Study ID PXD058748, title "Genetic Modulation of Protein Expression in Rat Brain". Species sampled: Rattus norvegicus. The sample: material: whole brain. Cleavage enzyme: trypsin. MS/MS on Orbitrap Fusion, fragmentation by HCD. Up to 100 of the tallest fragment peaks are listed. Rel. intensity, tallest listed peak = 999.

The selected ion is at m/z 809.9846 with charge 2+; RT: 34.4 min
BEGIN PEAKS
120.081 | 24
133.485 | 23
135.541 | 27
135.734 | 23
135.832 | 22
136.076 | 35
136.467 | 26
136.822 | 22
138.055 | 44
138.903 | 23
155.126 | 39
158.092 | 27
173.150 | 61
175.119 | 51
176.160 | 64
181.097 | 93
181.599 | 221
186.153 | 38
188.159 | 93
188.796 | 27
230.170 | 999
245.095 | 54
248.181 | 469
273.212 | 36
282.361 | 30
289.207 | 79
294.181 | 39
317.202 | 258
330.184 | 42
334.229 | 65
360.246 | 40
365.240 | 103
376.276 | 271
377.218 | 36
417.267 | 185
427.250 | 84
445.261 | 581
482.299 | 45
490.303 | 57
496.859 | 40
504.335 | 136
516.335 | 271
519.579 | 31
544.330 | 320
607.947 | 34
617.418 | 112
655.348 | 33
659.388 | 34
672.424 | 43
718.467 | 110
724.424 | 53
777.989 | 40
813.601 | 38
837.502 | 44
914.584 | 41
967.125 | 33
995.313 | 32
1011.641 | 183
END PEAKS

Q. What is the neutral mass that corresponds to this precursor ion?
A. Neutral mass = 2 × (m/z − 1.00728) = 1617.955 Da.

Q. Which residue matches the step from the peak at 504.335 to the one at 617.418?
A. The match is leucine or isoleucine (L/I): gap 113.083, residue mass 113.084.

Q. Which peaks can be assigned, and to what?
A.
m/z 230.170: tag ion
m/z 289.207: a1
m/z 317.202: b1
m/z 376.276: y1
m/z 417.267: a2
m/z 427.250: b2-18
m/z 445.261: b2
m/z 504.335: y2
m/z 516.335: a3
m/z 544.330: b3
m/z 617.418: y3
m/z 718.467: y4
m/z 724.424: b5-64
m/z 777.989: parent-64^2
m/z 837.502: b6-64
m/z 914.584: y6-64
m/z 1011.641: y7-64

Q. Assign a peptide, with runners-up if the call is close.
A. [+229.1629]-SQVPM[+15.9949]ITLQK[+229.1629] [0.99]

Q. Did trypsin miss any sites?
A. Zero missed sites.

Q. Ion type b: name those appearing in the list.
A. b1, b2 and b3.